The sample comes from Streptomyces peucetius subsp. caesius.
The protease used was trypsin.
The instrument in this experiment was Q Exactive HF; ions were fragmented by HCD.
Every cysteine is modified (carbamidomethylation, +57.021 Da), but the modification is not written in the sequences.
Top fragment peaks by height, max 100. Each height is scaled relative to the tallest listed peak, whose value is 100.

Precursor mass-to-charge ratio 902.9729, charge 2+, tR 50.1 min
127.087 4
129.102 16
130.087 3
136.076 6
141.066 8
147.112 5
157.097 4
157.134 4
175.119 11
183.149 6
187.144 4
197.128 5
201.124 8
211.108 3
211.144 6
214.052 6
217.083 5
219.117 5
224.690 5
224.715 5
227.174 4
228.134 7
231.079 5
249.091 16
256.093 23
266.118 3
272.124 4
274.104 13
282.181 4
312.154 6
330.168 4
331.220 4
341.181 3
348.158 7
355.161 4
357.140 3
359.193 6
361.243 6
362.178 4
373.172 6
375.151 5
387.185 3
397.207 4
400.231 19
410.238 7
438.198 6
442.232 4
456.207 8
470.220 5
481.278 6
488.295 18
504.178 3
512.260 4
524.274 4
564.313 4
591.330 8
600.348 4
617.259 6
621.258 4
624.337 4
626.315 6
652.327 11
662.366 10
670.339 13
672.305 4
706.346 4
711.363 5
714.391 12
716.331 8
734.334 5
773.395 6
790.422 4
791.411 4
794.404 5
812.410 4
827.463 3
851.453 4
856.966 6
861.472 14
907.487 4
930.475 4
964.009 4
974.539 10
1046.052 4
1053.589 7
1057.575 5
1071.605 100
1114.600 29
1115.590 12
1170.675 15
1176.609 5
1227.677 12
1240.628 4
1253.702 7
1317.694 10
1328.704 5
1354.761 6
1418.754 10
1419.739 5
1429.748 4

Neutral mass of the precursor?
Subtract 1.00728 from the m/z and multiply the result by 2: 1803.931 Da.

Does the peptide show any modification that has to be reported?
Yes (oxidation on M6).

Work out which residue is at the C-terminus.
K, that is, lysine.

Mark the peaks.
- 147.112: y1 +K
- 361.243: y3 +TL
- 591.330: y5 +TE
- 662.366: y6 +A
- 790.422: y7 +Q
- 861.472: y8 +A
- 974.539: y9 +L
- 1071.605: y10 +P
- 1170.675: y11 +V
- 1317.694: y12 +M(+15.99)
- 1418.754: y13 +T
- 274.104: b3 +GTD
- 387.185: b4 +I
- 734.334: b7 +TM(+15.99)V
- 129.102: y1-H2O
- 130.087: y1-NH3
- 773.395: y7-NH3
- 1053.589: y10-H2O
- 1253.702: y12-CH4SO
- 141.066: b2-H2O
- 256.093: b3-H2O
- 470.220: b5-H2O
- 617.259: b6-H2O
- 670.339: b7-CH4SO
- 716.331: b7-H2O
- 359.193: a4
- 282.181: int(PLA)
- 348.158: int(TM(+15.99)V)
- 410.238: int(PLAQ)

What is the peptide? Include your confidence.
GTDITM(+15.99)VPLAQATETLK (prob. 99%)